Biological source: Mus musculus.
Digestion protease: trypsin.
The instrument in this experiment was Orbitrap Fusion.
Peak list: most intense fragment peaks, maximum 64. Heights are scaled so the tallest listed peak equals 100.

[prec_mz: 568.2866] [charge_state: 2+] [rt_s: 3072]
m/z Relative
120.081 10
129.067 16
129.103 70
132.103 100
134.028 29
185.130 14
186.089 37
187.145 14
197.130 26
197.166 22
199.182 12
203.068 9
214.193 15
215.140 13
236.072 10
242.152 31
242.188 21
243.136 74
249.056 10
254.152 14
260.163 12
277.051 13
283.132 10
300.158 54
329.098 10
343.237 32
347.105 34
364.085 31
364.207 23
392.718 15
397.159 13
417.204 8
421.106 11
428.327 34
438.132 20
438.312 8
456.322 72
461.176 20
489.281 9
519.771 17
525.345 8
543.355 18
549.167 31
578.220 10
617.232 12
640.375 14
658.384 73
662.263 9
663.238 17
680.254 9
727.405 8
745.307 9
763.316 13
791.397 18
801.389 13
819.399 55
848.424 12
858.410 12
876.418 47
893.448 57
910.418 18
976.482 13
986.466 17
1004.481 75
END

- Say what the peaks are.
  132.103: y1 +L; 260.163: y2 +Q; 242.188: b2 +KI; 343.237: b3 +T; 456.322: b4 +I; 543.355: b5 +S; 658.384: b6 +D; 819.399: b7 +C(+58.01); 876.418: b8 +G; 1004.481: b9 +Q; 242.152: y2-H2O; 243.136: y2-NH3; 300.158: y3-NH3; 461.176: y4-NH3; 663.238: y6-NH3; 438.312: b4-H2O; 525.345: b5-H2O; 640.375: b6-H2O; 801.389: b7-H2O; 858.410: b8-H2O; 986.466: b9-H2O; 214.193: a2; 428.327: a4; 848.424: a8; 976.482: a9; 186.089: int GQ; 187.145: int IT-CO; 197.130: int IT-H2O; 203.068: int SD; 215.140: int IT; 249.056: int DC(+58.01)-CO; 277.051: int DC(+58.01); 347.105: int C(+58.01)GQ; 364.085: int SDC(+58.01); 417.204: int TISD; 421.106: int SDC(+58.01)G

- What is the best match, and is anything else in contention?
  {"KITISDC(+58.01)GQL": "confident"}

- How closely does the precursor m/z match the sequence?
  Calc. m/z 568.2868, error -0.4 ppm.

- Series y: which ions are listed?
  y1 and y2.